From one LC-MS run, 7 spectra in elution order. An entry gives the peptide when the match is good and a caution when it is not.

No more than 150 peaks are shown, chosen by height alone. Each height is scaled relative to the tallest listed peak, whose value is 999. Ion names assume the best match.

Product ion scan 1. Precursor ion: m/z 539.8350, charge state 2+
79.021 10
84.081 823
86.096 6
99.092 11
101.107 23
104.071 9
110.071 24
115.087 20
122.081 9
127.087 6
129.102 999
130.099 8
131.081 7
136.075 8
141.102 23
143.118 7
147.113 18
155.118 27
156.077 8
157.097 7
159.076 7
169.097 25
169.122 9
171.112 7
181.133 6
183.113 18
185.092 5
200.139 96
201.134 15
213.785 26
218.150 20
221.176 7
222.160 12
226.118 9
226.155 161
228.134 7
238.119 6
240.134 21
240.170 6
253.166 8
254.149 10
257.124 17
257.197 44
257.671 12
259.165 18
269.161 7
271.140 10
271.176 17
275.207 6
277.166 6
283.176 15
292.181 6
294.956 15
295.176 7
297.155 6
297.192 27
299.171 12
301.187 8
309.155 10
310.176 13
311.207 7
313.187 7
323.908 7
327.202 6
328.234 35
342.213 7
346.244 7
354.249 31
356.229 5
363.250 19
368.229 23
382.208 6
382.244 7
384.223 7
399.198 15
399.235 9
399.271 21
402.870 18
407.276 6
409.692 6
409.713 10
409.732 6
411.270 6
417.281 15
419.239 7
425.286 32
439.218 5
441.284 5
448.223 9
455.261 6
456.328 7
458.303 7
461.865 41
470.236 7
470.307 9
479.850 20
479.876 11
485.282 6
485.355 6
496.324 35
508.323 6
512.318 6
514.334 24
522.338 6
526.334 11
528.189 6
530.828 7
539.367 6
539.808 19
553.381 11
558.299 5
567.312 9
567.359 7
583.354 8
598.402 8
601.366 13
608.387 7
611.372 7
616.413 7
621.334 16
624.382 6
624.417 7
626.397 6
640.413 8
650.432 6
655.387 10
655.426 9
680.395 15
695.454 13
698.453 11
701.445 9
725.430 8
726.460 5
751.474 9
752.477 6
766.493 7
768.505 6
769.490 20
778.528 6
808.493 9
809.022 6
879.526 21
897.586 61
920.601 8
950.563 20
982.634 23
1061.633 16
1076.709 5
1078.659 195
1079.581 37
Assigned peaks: 84.081 [imm. K-NH3], 1078.659 [parent], 200.139 [b(2)], 897.586 [b(8)], 101.107 [a(1)], 879.526 [y(7)], 399.271 [b(4)], 950.563 [y(8)], 769.490 [b(7)], 183.113 [b(2)-NH3], 271.176 [b(3)], 680.395 [y(5)], 310.176 [y(2)], 254.149 [b(3)-NH3], 751.474 [b(7)-H2O], 808.493 [y(6)], 567.312 [y(4)], 136.075 [imm. Y], 253.166 [b(3)-H2O], 530.828 [parent-H2O(2+)], 382.244 [b(4)-NH3], 86.096 [imm. L/I], 752.477 [b(7)-H2O isotope], 439.218 [y(3)]
Possible peptides:
1. KAAKLKEKY - about even
2. KAAKEKLKY - about even
Another sequence also explains some of the peaks.
Measured neutral mass: 1077.655 Da

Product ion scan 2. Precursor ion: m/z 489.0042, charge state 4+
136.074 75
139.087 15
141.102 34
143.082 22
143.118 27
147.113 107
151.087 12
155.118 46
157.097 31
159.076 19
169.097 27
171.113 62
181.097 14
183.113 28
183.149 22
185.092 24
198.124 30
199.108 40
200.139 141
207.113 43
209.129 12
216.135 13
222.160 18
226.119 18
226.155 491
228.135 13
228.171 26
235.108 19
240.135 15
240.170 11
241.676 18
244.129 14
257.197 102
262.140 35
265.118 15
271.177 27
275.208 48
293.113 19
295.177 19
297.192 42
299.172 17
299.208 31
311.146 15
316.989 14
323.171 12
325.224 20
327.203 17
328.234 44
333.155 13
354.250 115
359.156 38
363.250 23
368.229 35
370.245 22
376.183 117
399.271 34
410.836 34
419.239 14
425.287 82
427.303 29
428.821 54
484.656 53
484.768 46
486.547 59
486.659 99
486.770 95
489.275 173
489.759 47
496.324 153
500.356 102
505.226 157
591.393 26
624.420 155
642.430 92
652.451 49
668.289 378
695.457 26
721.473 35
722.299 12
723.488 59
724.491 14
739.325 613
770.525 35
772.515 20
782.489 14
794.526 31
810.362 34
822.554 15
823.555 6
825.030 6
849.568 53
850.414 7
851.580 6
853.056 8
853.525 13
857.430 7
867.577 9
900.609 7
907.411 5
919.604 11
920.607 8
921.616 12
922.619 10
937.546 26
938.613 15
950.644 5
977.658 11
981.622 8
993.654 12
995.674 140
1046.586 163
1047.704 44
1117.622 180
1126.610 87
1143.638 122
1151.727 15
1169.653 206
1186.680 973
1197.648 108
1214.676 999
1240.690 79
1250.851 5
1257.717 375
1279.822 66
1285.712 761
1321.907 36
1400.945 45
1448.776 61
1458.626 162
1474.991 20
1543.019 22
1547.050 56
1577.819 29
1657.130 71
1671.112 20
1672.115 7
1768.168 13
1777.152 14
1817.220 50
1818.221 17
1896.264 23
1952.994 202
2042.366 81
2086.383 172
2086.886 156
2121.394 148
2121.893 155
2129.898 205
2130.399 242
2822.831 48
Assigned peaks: 1214.676 [b(10)], 1186.680 [a(10)], 1285.712 [b(11)], 739.325 [y(6)], 668.289 [y(5)], 1257.717 [a(11)], 1952.994 [parent], 1046.586 [b(8)], 505.226 [y(4)], 1143.638 [b(9)], 376.183 [y(3)], 1197.648 [b(10)-NH3], 147.113 [y(1)], 1126.610 [b(9)-NH3], 136.074 [imm. Y], 1448.776 [b(12)], 359.156 [y(3)-NH3], 262.140 [y(2)], 810.362 [y(7)], 1577.819 [b(13)], 240.135 [PAA internal], 244.129 [y(2)-H2O], 722.299 [y(6)-NH3], 907.411 [y(8)]
Possible peptides:
1. FERSKRKNPAAYENDK - almost certain
Modified residues: none
Elemental formula: C84H133N27O27
Theoretical neutral mass: 1951.9864 Da
Error: +0.7 ppm
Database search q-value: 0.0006
Species: Homo sapiens
Measured neutral mass: 1951.988 Da
Order not fixed by the main ion series: F1-N8

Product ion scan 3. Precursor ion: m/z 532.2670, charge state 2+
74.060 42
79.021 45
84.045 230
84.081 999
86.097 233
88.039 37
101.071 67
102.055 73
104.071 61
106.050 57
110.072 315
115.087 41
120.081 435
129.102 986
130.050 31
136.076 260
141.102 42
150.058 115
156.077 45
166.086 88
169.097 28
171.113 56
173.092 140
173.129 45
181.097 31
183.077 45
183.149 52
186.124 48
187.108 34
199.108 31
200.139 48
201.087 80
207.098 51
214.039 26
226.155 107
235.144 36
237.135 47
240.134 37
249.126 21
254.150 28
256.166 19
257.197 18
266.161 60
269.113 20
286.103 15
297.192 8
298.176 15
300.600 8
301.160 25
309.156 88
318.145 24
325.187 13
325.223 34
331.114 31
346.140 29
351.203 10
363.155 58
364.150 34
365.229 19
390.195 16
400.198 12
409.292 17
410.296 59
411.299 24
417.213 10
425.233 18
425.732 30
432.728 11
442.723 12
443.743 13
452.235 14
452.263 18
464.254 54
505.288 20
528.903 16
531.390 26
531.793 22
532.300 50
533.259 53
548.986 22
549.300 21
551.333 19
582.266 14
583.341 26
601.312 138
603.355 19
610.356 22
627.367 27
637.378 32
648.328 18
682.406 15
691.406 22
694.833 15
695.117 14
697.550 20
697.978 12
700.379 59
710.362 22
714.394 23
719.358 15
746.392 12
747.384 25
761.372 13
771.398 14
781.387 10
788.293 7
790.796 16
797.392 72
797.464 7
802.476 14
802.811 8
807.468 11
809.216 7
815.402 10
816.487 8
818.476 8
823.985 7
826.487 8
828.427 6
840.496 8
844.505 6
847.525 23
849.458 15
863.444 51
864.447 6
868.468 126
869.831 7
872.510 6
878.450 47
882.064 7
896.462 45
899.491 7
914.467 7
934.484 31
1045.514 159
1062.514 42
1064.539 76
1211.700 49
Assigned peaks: 84.081 [imm. K-NH3], 110.072 [imm. H], 136.076 [imm. Y], 84.045 [imm. E-H2O], 173.092 [a(2)], 601.312 [y(5)], 150.058 [y(1)], 201.087 [b(2)], 102.055 [a(1)], 797.392 [b(7)-H2O], 700.379 [y(6)], 464.254 [y(4)], 863.444 [y(7)], 183.077 [b(2)-H2O], 896.462 [b(8)-H2O], 364.150 [b(3)], 934.484 [y(8)], 346.140 [b(3)-H2O], 301.160 [y(5)(2+)], 318.145 [y(3)-H2O], 710.362 [b(6)-H2O], 249.126 [y(2)], 365.229 [VHK internal], 452.263 [VHKS internal], 582.266 [b(5)-H2O], 400.198 [YVH internal], 815.402 [b(7)], 914.467 [b(8)], 864.447 [y(7) isotope]
Possible peptides:
1. EAYVHKSVM - almost certain
Modified residues: none
Elemental formula: C47H74N12O14S
Theoretical neutral mass: 1062.5168 Da
Error: +2.5 ppm
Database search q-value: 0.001
Measured neutral mass: 1062.519 Da
Order not fixed by the main ion series: K6-S7

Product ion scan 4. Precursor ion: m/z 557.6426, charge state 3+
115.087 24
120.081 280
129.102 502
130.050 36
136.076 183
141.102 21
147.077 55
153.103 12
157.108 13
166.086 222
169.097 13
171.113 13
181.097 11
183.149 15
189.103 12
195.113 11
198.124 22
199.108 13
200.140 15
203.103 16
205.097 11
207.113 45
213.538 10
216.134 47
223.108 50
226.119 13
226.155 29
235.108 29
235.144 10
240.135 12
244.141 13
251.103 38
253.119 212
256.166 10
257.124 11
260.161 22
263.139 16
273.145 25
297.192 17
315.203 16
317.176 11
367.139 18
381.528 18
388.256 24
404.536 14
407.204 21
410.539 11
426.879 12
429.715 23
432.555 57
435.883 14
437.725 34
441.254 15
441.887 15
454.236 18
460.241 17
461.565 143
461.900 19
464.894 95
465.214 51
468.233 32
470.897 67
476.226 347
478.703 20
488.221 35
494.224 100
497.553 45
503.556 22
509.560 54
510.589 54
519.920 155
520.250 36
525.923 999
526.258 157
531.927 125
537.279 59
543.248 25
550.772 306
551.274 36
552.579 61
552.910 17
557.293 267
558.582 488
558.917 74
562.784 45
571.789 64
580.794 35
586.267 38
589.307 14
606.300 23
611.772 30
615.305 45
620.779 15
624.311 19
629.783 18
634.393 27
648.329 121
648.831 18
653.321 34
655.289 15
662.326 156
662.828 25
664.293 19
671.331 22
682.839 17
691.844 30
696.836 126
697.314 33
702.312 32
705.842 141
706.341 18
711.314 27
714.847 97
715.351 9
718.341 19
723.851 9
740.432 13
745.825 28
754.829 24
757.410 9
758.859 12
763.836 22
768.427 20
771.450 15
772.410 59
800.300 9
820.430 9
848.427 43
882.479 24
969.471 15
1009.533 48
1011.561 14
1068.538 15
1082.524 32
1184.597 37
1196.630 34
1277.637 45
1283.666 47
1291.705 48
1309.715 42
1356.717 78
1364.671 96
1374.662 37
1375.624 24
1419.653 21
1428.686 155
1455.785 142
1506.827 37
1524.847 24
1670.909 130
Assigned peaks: 120.081 [imm. F], 1455.785 [y(11)], 1670.909 [parent], 1356.717 [y(10)], 772.410 [b(6)], 147.077 [y(1)], 216.134 [b(2)], 1283.666 [b(10)], 1184.597 [b(9)], 1506.827 [b(12)-H2O], 130.050 [y(1)-NH3], 634.393 [y(5)], 882.479 [y(7)-NH3], 388.256 [y(3)], 1524.847 [b(12)], 198.124 [b(2)-H2O], 260.161 [y(2)], 297.192 [b(3)-H2O], 315.203 [b(3)], 771.450 [y(6)], 199.108 [b(2)-NH3]
Possible peptides:
1. SKVWRDQHFVKIQ - highly likely
Modified residues: none
Elemental formula: C77H119N23O19
Theoretical neutral mass: 1669.9053 Da
Error: +0.4 ppm
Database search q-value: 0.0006
Species: Homo sapiens
Measured neutral mass: 1669.906 Da
Order not fixed by the main ion series: S1-K2, W4-D6

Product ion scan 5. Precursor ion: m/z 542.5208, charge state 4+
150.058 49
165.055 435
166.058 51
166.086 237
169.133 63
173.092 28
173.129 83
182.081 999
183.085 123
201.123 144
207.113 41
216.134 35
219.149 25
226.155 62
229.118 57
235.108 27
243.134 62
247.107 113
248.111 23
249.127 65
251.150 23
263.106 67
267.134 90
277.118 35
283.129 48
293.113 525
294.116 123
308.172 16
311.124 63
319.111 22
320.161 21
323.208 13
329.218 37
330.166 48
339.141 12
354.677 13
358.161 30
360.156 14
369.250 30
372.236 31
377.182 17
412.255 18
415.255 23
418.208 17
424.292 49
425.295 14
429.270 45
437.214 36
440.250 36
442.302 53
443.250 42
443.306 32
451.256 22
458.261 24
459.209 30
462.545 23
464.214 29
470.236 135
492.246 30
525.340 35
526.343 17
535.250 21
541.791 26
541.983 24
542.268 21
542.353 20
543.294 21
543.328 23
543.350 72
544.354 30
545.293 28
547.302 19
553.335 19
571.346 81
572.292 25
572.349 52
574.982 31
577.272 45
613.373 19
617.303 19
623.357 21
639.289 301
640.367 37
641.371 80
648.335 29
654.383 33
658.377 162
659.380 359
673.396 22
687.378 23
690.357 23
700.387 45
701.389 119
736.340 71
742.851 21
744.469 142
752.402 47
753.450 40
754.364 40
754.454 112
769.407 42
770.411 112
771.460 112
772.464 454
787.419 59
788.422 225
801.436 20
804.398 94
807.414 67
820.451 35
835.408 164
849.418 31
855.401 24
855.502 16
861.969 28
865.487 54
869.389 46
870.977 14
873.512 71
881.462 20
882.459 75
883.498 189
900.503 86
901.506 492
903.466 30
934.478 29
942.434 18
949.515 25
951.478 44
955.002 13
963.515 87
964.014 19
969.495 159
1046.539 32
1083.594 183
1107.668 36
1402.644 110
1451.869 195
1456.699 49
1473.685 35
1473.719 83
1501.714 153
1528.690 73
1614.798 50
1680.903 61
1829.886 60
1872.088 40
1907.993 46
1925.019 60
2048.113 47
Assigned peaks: 166.086 [y(1)], 1501.714 [b(13)], 470.236 [b(4)], 1402.644 [b(12)], 267.134 [y(2)], 1473.719 [a(13)], 1829.886 [b(17)], 1614.798 [b(14)], 869.389 [b(7)], 754.364 [b(6)], 849.418 [y(16)(2+)], 648.335 [y(7)-H2O], 464.214 [y(5)-H2O], 742.851 [b(13)-NH3(2+)], 535.250 [y(6)-H2O], 320.161 [y(3)-H2O], 617.303 [b(5)], 377.182 [y(4)-H2O]
Possible peptides:
1. RTPDFHDKYGNAVLASGATF - highly likely
Modified residues: none
Elemental formula: C97H143N27O30
Theoretical neutral mass: 2166.0494 Da
Error: +2.2 ppm
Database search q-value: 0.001
Species: Homo sapiens
Measured neutral mass: 2166.054 Da
Order not fixed by the main ion series: R1-D4, K8-A12, A15-G17

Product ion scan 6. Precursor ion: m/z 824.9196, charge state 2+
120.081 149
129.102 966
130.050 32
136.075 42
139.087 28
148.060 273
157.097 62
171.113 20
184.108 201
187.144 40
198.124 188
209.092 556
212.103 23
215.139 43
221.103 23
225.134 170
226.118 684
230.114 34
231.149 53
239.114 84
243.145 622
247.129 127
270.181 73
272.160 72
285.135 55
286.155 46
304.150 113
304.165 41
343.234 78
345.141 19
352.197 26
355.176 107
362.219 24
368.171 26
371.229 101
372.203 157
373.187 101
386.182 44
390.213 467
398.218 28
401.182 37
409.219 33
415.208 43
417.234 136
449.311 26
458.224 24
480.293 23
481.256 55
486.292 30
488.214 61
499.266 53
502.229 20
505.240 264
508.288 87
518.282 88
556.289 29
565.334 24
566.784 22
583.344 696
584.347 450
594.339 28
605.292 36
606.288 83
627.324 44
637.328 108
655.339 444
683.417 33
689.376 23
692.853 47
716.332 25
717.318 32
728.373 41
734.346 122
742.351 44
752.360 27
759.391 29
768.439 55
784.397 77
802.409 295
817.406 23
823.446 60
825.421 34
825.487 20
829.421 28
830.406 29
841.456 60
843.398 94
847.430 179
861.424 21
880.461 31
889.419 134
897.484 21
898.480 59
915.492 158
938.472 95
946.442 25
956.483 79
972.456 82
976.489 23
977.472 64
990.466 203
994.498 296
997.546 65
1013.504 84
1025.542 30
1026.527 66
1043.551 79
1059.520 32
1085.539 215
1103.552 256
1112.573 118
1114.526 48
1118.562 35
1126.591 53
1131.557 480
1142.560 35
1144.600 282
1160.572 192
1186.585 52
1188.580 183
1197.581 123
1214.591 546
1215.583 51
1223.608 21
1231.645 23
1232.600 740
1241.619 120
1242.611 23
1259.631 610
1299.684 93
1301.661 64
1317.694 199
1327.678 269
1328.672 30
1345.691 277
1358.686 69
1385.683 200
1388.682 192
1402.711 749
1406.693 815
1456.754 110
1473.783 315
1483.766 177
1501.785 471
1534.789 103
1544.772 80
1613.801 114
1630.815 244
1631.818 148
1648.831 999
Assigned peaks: 1648.831 [parent], 129.102 [GV-CO internal], 1406.693 [y(12)], 1402.711 [b(12)], 1232.600 [b(10)], 226.118 [b(2)-NH3], 243.145 [b(2)], 1259.631 [y(11)], 1214.591 [b(10)-H2O], 1131.557 [b(9)], 1501.785 [b(13)], 390.213 [b(3)], 655.339 [y(6)], 1473.783 [a(13)], 994.498 [b(8)], 802.409 [y(7)], 1144.600 [y(10)], 1345.691 [b(11)], 148.060 [y(1)], 1327.678 [b(11)-H2O], 505.240 [b(4)], 1385.683 [b(12)-NH3], 1317.694 [a(11)], 1388.682 [y(12)-H2O], 847.430 [b(7)], 1483.766 [b(13)-H2O], 225.134 [b(2)-H2O], 915.492 [y(8)], 372.203 [b(3)-H2O], 120.081 [imm. F], 417.234 [y(4)], 247.129 [y(2)], 734.346 [b(6)], 1241.619 [y(11)-H2O], 304.150 [y(3)], 637.328 [y(6)-H2O], 1534.789 [y(13)], 373.187 [b(3)-NH3], 371.229 [TIGV internal], 518.282 [y(5)], 239.114 [HT internal], 606.288 [b(5)], 1043.551 [y(9)], 784.397 [y(7)-H2O], 270.181 [IGV internal], 272.160 [TIG internal], 1026.527 [y(9)-NH3], 977.472 [b(8)-NH3], 157.097 [GV internal], 488.214 [b(4)-NH3], 285.135 [FH internal], 1126.591 [y(10)-H2O], 499.266 [LFHT internal], 1114.526 [b(9)-NH3], 692.853 [b(12)-H2O(2+)], 386.182 [FHT internal], 215.139 [TI internal], 187.144 [TI-CO internal], 230.114 [TQ internal], 409.219 [HTIG internal], 717.318 [b(6)-NH3], 130.050 [y(1)-H2O], 1025.542 [y(9)-H2O], 1328.672 [b(11)-H2O isotope], 759.391 [y(13)-NH3(2+)], 830.406 [b(7)-NH3], 398.218 [LFH internal], 829.421 [b(7)-H2O], 368.171 [FHT-H2O internal], 352.197 [HTI internal], 716.332 [b(6)-H2O], 458.224 [DTQL internal], 362.219 [a(3)], 976.489 [b(8)-H2O], 1242.611 [y(11)-H2O isotope], 212.103 [TQ-H2O internal], 221.103 [HT-H2O internal], 897.484 [y(8)-H2O], 171.113 [IG internal], 345.141 [DTQ internal]
Possible peptides:
1. NKFDTQLFHTIGVE - almost certain
Modified residues: none
Elemental formula: C75H113N19O23
Theoretical neutral mass: 1647.8257 Da
Error: -0.6 ppm
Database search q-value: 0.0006
Species: Homo sapiens
Measured neutral mass: 1647.825 Da
Order not fixed by the main ion series: none

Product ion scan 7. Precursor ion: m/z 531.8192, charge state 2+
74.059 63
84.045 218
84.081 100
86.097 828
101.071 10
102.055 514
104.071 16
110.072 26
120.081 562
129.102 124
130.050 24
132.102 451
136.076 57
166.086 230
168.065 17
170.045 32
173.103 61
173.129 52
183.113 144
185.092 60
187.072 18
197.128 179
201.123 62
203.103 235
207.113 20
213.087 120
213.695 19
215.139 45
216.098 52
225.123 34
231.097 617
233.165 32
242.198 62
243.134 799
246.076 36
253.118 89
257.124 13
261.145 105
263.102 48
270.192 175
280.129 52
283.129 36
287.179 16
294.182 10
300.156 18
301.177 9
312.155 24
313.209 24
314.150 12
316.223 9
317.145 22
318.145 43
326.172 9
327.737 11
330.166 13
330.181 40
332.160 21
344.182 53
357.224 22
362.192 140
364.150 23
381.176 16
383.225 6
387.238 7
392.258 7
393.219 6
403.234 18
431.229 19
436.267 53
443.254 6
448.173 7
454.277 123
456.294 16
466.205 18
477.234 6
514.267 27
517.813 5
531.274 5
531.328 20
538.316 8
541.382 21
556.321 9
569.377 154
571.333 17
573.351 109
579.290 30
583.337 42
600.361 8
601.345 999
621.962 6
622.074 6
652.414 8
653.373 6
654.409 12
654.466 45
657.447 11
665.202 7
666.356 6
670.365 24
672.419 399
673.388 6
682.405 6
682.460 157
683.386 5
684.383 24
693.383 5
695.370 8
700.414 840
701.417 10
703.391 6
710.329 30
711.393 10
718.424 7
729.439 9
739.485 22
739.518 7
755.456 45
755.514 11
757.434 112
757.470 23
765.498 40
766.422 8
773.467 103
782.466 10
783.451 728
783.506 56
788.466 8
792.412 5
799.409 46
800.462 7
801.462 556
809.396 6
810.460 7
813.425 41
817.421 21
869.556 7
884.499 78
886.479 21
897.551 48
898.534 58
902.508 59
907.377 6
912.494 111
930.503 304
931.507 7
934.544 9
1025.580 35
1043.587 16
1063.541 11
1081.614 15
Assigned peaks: 86.097 [imm. L/I], 120.081 [imm. F], 166.086 [y(1)], 682.460 [b(6)], 569.377 [b(5)], 183.113 [b(2)-H2O], 74.059 [imm. T], 201.123 [b(2)], 783.506 [b(7)], 280.129 [y(2)], 173.129 [a(2)], 263.102 [y(2)-NH3], 897.551 [b(8)], 654.466 [a(6)], 765.498 [b(7)-H2O], 364.150 [y(3)-NH3], 357.224 [b(3)], 541.382 [a(5)], 456.294 [b(4)], 381.176 [y(3)], 755.514 [a(7)], 869.556 [a(8)], 392.258 [b(7)(2+)], 477.234 [y(4)-NH3]
Possible peptides:
1. SLRVIITNF - almost certain
Modified residues: none
Elemental formula: C49H83N13O13
Theoretical neutral mass: 1061.6233 Da
Error: +0.5 ppm
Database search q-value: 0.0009
Species: Homo sapiens
Measured neutral mass: 1061.624 Da
Order not fixed by the main ion series: S1-L2
Probably co-isolated: RIPSFVTEL, charge 2, m/z 531.30; its peaks: 132.102 [y(1)], 261.145 [y(2)], 270.192 [b(2)], 362.192 [y(3)], 454.277 [b(4)], 601.345 [b(5)], 700.414 [b(6)], 792.412 [y(7)], 801.462 [b(7)], 930.503 [b(8)]

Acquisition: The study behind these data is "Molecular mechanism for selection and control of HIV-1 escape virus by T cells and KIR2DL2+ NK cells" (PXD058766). The study covers Homo sapiens and Human immunodeficiency virus 1. Recorded for this sample: strain: CD4.221-C*12:02; material: B lymphoblastoid cells; treatment: HIV-1 NL4-3 PolV472A infection; genotype: virus Pol V472A mutant; time: 3 days post infection; extract: HLA class I peptides (W6/32 immunoprecipitation); fraction: even fraction pool. The peptides were analyzed without enzymatic digestion. Instrument | Q Exactive HF.